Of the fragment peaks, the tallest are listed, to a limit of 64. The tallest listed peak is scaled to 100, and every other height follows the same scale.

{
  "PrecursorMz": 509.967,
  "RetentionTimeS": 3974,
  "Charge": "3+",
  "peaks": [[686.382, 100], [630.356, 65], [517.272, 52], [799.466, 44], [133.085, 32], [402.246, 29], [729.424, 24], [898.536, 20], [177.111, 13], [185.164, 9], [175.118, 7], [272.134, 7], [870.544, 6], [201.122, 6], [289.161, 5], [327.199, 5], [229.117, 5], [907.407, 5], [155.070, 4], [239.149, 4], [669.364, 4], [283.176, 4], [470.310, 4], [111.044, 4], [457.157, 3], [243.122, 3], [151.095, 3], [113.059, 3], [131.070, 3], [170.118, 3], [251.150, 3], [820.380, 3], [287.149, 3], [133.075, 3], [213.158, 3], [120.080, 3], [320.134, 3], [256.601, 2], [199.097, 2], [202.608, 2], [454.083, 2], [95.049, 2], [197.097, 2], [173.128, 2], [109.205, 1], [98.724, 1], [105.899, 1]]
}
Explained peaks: {"175.118": "y1 +R", "289.161": "y2 +N", "402.246": "y3 +I", "517.272": "y4 +D", "630.356": "y5 +I", "729.424": "y6 +V", "470.310": "b4", "686.382": "b6 +TD", "799.466": "b7 +I", "898.536": "b8 +V", "272.134": "y2-NH3", "870.544": "a8", "173.128": "internal LS-CO", "185.164": "internal IV-CO", "201.122": "internal LS", "213.158": "internal IV", "229.117": "internal DI"}
Ranked matches:
1) RLSLTDIVIDINR [secure]
Calculated mass: 1526.8780 Da; Residues whose order the peaks leave open: R1-L4, T5-D6

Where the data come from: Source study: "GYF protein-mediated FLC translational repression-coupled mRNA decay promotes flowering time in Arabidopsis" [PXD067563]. The sample was taken from Arabidopsis thaliana. Conditions of this sample: material: seedlings; time: 1 week old; genotype: wild type; treatment: GFP-Trap pull-down; extract: GFP-Trap immunoprecipitate, on-bead digest. The digest was prepared with trypsin. Setup: Orbitrap Eclipse, HCD.